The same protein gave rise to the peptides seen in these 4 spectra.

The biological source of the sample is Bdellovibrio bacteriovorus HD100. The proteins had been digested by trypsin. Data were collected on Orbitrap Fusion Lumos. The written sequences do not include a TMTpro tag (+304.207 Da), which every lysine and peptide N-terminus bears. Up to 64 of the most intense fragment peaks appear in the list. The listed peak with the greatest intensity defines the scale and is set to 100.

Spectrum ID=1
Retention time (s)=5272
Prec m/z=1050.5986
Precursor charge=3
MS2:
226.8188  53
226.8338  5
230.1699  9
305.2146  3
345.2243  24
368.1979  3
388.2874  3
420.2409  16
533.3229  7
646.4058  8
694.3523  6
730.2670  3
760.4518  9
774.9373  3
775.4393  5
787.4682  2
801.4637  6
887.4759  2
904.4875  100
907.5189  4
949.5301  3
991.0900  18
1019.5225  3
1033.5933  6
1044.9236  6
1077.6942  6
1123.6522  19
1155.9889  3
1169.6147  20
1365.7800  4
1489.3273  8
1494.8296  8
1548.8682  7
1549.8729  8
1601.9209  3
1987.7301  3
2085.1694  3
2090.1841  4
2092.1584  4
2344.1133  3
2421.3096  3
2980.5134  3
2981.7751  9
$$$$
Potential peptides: {"DLLNFFDKPKDPLSFDAVR": "99%"}
Assigned peaks: 345.2243 [y(3)+ +AVR]; 694.3523 [y(6)+ +SFD]; 904.4875 [y(8)+ +PL]; 1019.5225 [y(9)+ +D]; 1548.8682 [y(11)+ +PK]; 774.9373 [y(11)++]; 991.0900 [y(12)++ +K]; 1365.7800 [y(18)++]; 420.2409 [b(1)+ +D]; 533.3229 [b(2)+ +L]; 646.4058 [b(3)+ +L]; 760.4518 [b(4)+ +N]; 907.5189 [b(5)+ +F]; 1169.6147 [b(7)+ +FD]; 1601.9209 [b(8)+ +K]; 801.4637 [b(8)++]; 1123.6522 [b(11)++ +PKD]; 1044.9236 [parent-NH3+++]; 1077.6942 [int DKPK]; 305.2146 [tag ion]; 775.4393 [y(11)++ isotope]; 1549.8729 [y(11)+ isotope]

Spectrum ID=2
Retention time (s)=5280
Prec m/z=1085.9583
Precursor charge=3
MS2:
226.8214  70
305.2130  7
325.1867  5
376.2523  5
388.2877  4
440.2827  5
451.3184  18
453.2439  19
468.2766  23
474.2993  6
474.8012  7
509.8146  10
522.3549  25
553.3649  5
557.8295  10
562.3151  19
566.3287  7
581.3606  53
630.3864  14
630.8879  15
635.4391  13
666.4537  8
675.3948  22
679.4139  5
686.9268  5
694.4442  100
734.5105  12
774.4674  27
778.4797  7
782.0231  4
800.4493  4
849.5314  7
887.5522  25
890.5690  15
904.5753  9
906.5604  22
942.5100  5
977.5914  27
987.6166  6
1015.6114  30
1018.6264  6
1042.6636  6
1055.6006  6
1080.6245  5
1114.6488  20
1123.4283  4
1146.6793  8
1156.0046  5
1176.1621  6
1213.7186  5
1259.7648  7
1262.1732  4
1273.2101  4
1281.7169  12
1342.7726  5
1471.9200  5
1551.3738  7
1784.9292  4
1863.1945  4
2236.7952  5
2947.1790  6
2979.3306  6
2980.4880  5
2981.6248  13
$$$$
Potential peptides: {"YLIPVGAQLLVADQQEVHAGDVIAK": "99%"}
Assigned peaks: 451.3184 [y(1)+ +K]; 522.3549 [y(2)+ +A]; 635.4391 [y(3)+ +I]; 734.5105 [y(4)+ +V]; 849.5314 [y(5)+ +D]; 906.5604 [y(6)+ +G]; 977.5914 [y(7)+ +A]; 1114.6488 [y(8)+ +H]; 557.8295 [y(8)++]; 1213.7186 [y(9)+ +V]; 1342.7726 [y(10)+ +E]; 1784.9292 [y(14)+]; 942.5100 [y(15)++ +V]; 1055.6006 [y(17)++ +LL]; 1281.7169 [y(22)++]; 468.2766 [b(1)+ +Y]; 581.3606 [b(2)+ +L]; 694.4442 [b(3)+ +I]; 890.5690 [b(5)+ +PV]; 1018.6264 [b(7)+ +GA]; 1146.6793 [b(8)+ +Q]; 1259.7648 [b(9)+ +L]; 1471.9200 [b(11)+ +LV]; 1273.2101 [y(22)-NH3++]; 440.2827 [a(1)+]; 553.3649 [a(2)+]; 666.4537 [a(3)+]; 325.1867 [int PVGA]; 453.2439 [int PVGAQ]; 566.3287 [int PVGAQL]; 305.2130 [tag ion]

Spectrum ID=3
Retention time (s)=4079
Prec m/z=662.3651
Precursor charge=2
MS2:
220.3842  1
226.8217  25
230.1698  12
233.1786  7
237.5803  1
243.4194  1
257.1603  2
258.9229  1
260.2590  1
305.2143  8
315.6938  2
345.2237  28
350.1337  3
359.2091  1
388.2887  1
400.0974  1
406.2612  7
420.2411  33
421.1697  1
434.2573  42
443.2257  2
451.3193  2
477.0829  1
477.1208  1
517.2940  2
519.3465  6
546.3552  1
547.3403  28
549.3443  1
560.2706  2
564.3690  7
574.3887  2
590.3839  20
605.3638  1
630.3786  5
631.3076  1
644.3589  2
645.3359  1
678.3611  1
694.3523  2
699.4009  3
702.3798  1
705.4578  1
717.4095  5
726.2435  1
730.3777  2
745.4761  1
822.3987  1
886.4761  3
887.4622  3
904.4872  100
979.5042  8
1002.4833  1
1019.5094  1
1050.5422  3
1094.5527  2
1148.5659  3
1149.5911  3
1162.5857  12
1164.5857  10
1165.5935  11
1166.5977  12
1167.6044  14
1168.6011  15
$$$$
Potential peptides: {"DPLSFDAVR": "99%"}
Assigned peaks: 345.2237 [y(3)+ +AVR]; 694.3523 [y(6)+ +SFD]; 904.4872 [y(8)+ +PL]; 420.2411 [b(1)+ +D]; 517.2940 [b(2)+ +P]; 630.3786 [b(3)+ +L]; 717.4095 [b(4)+ +S]; 979.5042 [b(6)+ +FD]; 1050.5422 [b(7)+ +A]; 257.1603 [y(2)-NH3+]; 443.2257 [y(4)-NH3+]; 886.4761 [y(8)-H2O+]; 887.4622 [y(8)-NH3+]; 699.4009 [b(4)-H2O+]; 350.1337 [int SFD]; 421.1697 [int SFDA]; 560.2706 [int PLSFD]; 631.3076 [int PLSFDA]; 305.2143 [tag ion]

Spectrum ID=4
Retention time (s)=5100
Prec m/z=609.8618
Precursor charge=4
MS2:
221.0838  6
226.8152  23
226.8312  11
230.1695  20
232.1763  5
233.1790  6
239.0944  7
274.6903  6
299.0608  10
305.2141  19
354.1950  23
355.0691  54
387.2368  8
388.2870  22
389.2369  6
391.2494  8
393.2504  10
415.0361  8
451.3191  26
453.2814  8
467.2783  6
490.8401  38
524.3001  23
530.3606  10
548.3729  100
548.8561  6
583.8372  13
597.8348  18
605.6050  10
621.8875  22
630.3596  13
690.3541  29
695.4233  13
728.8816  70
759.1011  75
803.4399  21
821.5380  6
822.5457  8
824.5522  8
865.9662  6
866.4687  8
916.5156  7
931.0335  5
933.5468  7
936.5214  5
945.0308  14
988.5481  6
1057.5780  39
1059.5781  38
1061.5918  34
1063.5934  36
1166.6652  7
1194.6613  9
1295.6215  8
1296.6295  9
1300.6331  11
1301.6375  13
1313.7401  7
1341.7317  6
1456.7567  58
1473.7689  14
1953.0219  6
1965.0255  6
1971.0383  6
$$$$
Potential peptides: {"MRDLLNFFDKPK": "99%"}
Assigned peaks: 451.3191 [y(1)+ +K]; 548.3729 [y(2)+ +P]; 274.6903 [y(2)++]; 490.8401 [y(3)++ +K]; 621.8875 [y(5)++ +FD]; 695.4233 [y(6)++ +F]; 354.1950 [b(3)++ +MRD]; 933.5468 [b(5)+ +LL]; 467.2783 [b(5)++]; 524.3001 [b(6)++ +N]; 1194.6613 [b(7)+ +F]; 597.8348 [b(7)++]; 1341.7317 [b(8)+ +F]; 1456.7567 [b(9)+ +D]; 728.8816 [b(9)++]; 945.0308 [b(10)++ +K]; 630.3596 [b(10)+++]; 530.3606 [y(2)-H2O+]; 690.3541 [b(3)-NH3+]; 803.4399 [b(4)-NH3+]; 916.5156 [b(5)-NH3+]; 936.5214 [b(10)-NH3++]; 1166.6652 [a(7)+]; 1313.7401 [a(8)+]; 605.6050 [parent-NH3++++]; 305.2141 [tag ion]

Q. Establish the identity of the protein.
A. DNA-directed RNA polymerase subunit beta' (rpoC, Q6MJ10).

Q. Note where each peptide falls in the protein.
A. MRDLLNFFDKPK (1-12), DLLNFFDKPKDPLSFDAVR (3-21), DPLSFDAVR (13-21), YLIPVGAQLLVADQQEVHAGDVIAK (1080-1104).

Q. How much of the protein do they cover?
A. Of 1375 residues, they cover 46 (3%).